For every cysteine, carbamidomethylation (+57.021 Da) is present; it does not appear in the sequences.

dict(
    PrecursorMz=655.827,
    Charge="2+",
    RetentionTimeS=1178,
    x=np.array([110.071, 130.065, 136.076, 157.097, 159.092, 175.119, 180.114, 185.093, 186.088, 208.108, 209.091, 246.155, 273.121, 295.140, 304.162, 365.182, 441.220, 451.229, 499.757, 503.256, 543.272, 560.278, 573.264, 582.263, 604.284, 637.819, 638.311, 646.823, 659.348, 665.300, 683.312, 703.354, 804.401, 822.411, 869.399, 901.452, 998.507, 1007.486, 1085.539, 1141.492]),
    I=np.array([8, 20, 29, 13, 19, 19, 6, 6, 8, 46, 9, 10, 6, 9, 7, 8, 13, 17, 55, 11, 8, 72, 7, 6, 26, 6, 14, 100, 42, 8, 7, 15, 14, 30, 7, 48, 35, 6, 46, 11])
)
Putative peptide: QPSPPTVYHER, confident
Elemental formula: C58H87N17O18
Calculated monoisotopic mass: 1309.6415 Da
Protein: Josephin-2 (JOSD2, Q8TAC2)
Organism: Homo sapiens
Cleavage: one end was not made by the enzyme
Stretches of unproven order: Q1-P2
Peak identities:
110.071	imm. H
136.076	imm. Y
157.097	internal PS-CO
175.119	y(1)
185.093	internal PS
208.108	b(2)-H2O
209.091	b(2)-NH3
295.140	b(3)-H2O
304.162	y(2)
441.220	y(3)
451.229	y(7) 2+
499.757	y(8) 2+
543.272	y(9) 2+
604.284	y(4)
646.823	precursor-H2O 2+
703.354	y(5)
804.401	y(6)
901.452	y(7)
998.507	y(8)
1007.486	b(9)
1085.539	y(9)

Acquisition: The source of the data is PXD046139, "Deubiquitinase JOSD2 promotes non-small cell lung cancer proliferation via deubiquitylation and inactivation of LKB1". Sample: Homo sapiens. Sample conditions: material: cell lysate affinity pull-down. Enzyme used for proteolysis: trypsin. Run on Q Exactive Plus, fragmented with HCD.